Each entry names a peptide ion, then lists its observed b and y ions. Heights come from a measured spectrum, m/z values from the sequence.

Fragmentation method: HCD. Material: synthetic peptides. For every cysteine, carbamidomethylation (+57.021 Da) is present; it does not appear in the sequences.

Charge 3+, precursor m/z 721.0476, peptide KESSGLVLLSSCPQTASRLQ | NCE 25
147.076=0.777 (y1)
260.160=0.120 (y2)
407.737=0.152 (b8++)
450.749=1.000 (y8++)
464.279=0.172 (b9++)
503.294=0.156 (y4)
507.795=0.132 (b10++)
530.764=0.219 (y9++)
574.331=0.204 (y5)
617.796=0.057 (y11++)
674.338=0.090 (y12++)
675.378=0.346 (y6)
701.383=0.319 (b7)
780.414=0.142 (y14++)
803.437=0.075 (y7)
814.467=0.327 (b8)
900.490=0.995 (y8)
927.551=0.259 (b9)
951.491=0.095 (b18++)
952.499=0.068 (y18++)
1008.033=0.259 (b19++)
1014.583=0.090 (b10)
1060.520=0.073 (y9)
1234.584=0.110 (y11)
1261.646=0.188 (b12)

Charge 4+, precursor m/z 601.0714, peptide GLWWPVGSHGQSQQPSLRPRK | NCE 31
147.113=0.083 (y1)
171.113=0.066 (b2)
357.192=0.116 (b3)
427.272=0.021 (y7++)
506.946=0.042 (y13+++)
535.957=0.015 (y14+++)
543.271=0.045 (b4)
554.964=0.126 (y15+++)
587.987=0.086 (y16+++)
598.847=0.028 (y10++)
620.338=1.000 (y17+++)
640.324=0.013 (b5)
662.876=0.020 (y11++)
682.364=0.196 (y18+++)
691.387=0.143 (y12++)
710.841=0.013 (b13++)
739.393=0.024 (b6)
752.391=0.020 (b20+++)
759.916=0.097 (y13++)
796.414=0.016 (b7)
803.432=0.035 (y14++)
831.943=0.171 (y15++)
881.477=0.056 (y16++)
930.003=0.127 (y17++)

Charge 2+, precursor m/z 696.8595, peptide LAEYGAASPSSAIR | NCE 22
175.119=0.061 (y1)
185.128=0.271 (b2)
288.203=0.031 (y2)
314.171=0.465 (b3)
359.240=0.022 (y3)
446.272=0.022 (y4)
458.746=0.010 (y10++)
477.234=0.230 (b4)
533.304=0.021 (y5)
534.256=0.143 (b5)
540.278=0.189 (y11++)
604.799=0.314 (y12++)
605.293=0.380 (b6)
630.357=0.829 (y6)
640.318=0.081 (y13++)
676.330=0.353 (b7)
717.389=1.000 (y7)
763.362=0.227 (b8)
788.426=0.846 (y8)
859.463=0.363 (y9)
916.485=0.990 (y10)
947.447=0.006 (b10)
1034.479=0.013 (b11)
1079.548=0.481 (y11)
1105.516=0.015 (b12)
1208.591=0.107 (y12)
1218.600=0.039 (b13)
1279.628=0.020 (y13)

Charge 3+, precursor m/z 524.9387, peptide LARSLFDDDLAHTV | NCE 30
110.071=0.169 (imm(H))
118.086=0.022 (y1)
185.128=0.067 (b2)
214.634=0.011 (b4++)
219.134=0.076 (y2)
270.661=0.052 (y5++)
271.176=0.040 (b5++)
328.174=0.015 (y6++)
341.230=0.082 (b3)
344.711=0.047 (b6++)
356.193=0.348 (y3)
385.688=0.014 (y7++)
402.224=0.224 (b7++)
427.230=0.507 (y4)
428.262=0.139 (b4)
443.201=0.011 (y8++)
459.738=0.100 (b8++)
516.735=0.020 (y9++)
517.251=0.119 (b9++)
540.314=0.351 (y5)
541.346=1.000 (b5)
655.341=0.310 (y6)
677.841=0.017 (b12++)
688.414=0.445 (b6)
694.844=0.057 (y12++)
728.365=0.010 (b13++)
730.362=0.106 (y13++)
770.368=0.313 (y7)
803.441=0.277 (b7)
885.395=0.332 (y8)
918.468=0.109 (b8)
1032.463=0.035 (y9)
1033.495=0.317 (b9)
1217.616=0.025 (b11)

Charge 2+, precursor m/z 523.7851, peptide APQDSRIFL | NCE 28
132.102=0.034 (y1)
169.097=0.081 (b2)
279.170=0.052 (y2)
297.156=0.014 (b3)
328.162=0.011 (b6++)
384.704=0.025 (b7++)
412.183=0.024 (b4)
439.740=0.031 (y7++)
458.238=0.072 (b8++)
488.267=1.000 (y8++)
548.355=0.011 (y4)
635.388=0.103 (y5)
655.316=0.022 (b6)
750.414=0.260 (y6)
768.400=0.056 (b7)
878.473=0.336 (y7)
915.468=0.031 (b8)
975.526=0.034 (y8)

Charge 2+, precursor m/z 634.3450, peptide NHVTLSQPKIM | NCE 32
252.109=1.000 (b2)
351.178=0.508 (b3)
452.225=0.207 (b4)
488.290=0.428 (y4)
565.309=0.109 (b5)
652.341=0.150 (b6)
780.400=0.287 (b7)
917.512=0.236 (y8)
1016.581=0.233 (y9)

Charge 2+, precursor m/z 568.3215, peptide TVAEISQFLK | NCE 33
147.113=0.050 (y1)
201.123=0.421 (b2)
260.197=0.040 (y2)
272.160=0.086 (b3)
368.224=0.007 (y6++)
401.203=0.067 (b4)
407.265=0.124 (y3)
535.324=0.051 (y4)
622.356=0.250 (y5)
735.440=0.264 (y6)
864.483=0.202 (y7)
935.520=1.000 (y8)
1034.588=0.018 (y9)

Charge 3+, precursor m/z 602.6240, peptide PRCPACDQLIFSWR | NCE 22
175.119=0.034 (y1)
254.161=0.042 (b2)
291.644=0.042 (b5++)
298.153=0.035 (y4++)
354.695=0.094 (y5++)
361.198=0.048 (y2)
371.660=0.074 (b6++)
411.237=0.033 (y6++)
414.192=0.033 (b3)
429.173=0.215 (b7++)
448.230=0.202 (y3)
475.266=0.018 (y7++)
493.203=0.671 (b8++)
532.780=0.006 (y8++)
549.745=1.000 (b9++)
582.282=0.076 (b5)
595.299=0.936 (y4)
606.287=0.408 (b10++)
612.795=0.018 (y9++)
679.821=0.062 (b11++)
696.840=0.024 (y11++)
708.383=0.707 (y5)
723.337=0.016 (b12++)
742.312=0.044 (b6)
776.855=0.029 (y12++)
816.377=0.005 (b13++)
821.467=0.244 (y6)
854.906=0.008 (y13++)
857.339=0.059 (b7)
949.525=0.064 (y7)
985.398=0.112 (b8)
1064.552=0.039 (y8)
1098.482=0.119 (b9)
1211.566=0.011 (b10)
1224.583=0.012 (y9)

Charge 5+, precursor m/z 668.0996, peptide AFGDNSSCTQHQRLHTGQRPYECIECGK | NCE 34
147.113=0.401 (y1)
204.134=0.665 (y2)
219.113=0.738 (b2)
276.134=0.089 (b3)
364.165=1.000 (y3)
493.208=0.243 (y4)
606.292=0.088 (y5)
656.295=0.079 (y10++)
668.656=0.247 (y16+++)
711.342=0.427 (y17+++)
720.324=0.082 (y11++)
748.835=0.175 (y12++)
757.029=0.499 (y18+++)
760.354=0.084 (b20+++)
799.359=0.262 (y13++)
799.715=0.271 (y19+++)
833.397=0.447 (y20+++)
867.888=0.132 (y14++)
886.741=0.574 (y21+++)
911.066=0.078 (b23+++)
915.752=0.772 (y22+++)
924.430=0.086 (y15++)
944.762=0.467 (y23+++)
982.777=0.112 (y24+++)
1135.039=0.071 (y18++)
1155.481=0.085 (y9)

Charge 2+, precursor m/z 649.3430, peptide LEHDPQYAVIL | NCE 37
132.102=0.114 (y1)
243.134=0.019 (b2)
245.186=0.478 (y2)
360.669=0.136 (b6++)
380.193=0.131 (b3)
442.201=0.131 (b7++)
477.719=0.122 (b8++)
495.220=0.764 (b4)
592.273=0.047 (b5)
720.331=0.555 (b6)
883.394=0.396 (b7)
954.432=1.000 (b8)
1053.500=0.371 (b9)

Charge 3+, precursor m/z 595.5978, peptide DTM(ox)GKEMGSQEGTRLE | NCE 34
148.060=1.000 (y1)
217.082=0.330 (b2)
261.145=0.141 (y2)
364.117=0.049 (b3)
417.246=0.062 (y3)
518.293=0.068 (y4)
575.315=0.762 (y5)
678.276=0.058 (b6)
704.357=0.618 (y6)
711.338=0.151 (y13++)
784.856=0.100 (y14++)
832.416=0.110 (y7)
976.469=0.080 (y9)
1107.510=0.050 (y10)

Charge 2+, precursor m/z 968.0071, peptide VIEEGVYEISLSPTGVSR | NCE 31
175.119=0.085 (y1)
213.160=0.271 (b2)
262.151=0.171 (y2)
342.202=0.149 (b3)
418.241=0.054 (y4)
471.245=0.063 (b4)
519.289=0.024 (y5)
528.266=0.267 (b5)
616.341=0.626 (y6)
627.335=0.179 (b6)
703.373=0.728 (y7)
704.378=0.324 (y13++)
790.398=0.079 (b7)
816.457=0.223 (y8)
903.489=1.000 (y9)
919.441=0.112 (b8)
1016.573=0.455 (y10)
1145.616=0.417 (y11)
1308.679=0.762 (y12)
1407.748=0.059 (y13)
1464.769=0.139 (y14)
1593.812=0.021 (y15)

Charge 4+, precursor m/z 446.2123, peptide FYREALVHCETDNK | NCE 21
147.113=0.017 (y1)
261.156=0.268 (y2)
298.645=0.017 (b4++)
334.164=0.049 (b5++)
339.515=0.017 (b8+++)
372.510=0.018 (y9+++)
376.183=0.013 (y3)
383.655=0.066 (y6++)
440.240=0.015 (b7++)
452.185=0.036 (y7++)
469.556=0.012 (b11+++)
477.230=0.017 (y4)
491.237=0.253 (y12+++)
501.719=0.123 (y8++)
507.898=0.055 (b12+++)
508.769=0.016 (b8++)
545.591=1.000 (y13+++)
558.261=0.135 (y9++)
593.780=0.044 (y10++)
606.273=0.065 (y5)
653.306=0.088 (b10++)
667.320=0.041 (b5)
703.830=0.052 (b11++)
761.343=0.047 (b12++)
766.304=0.050 (y6)
879.472=0.030 (b7)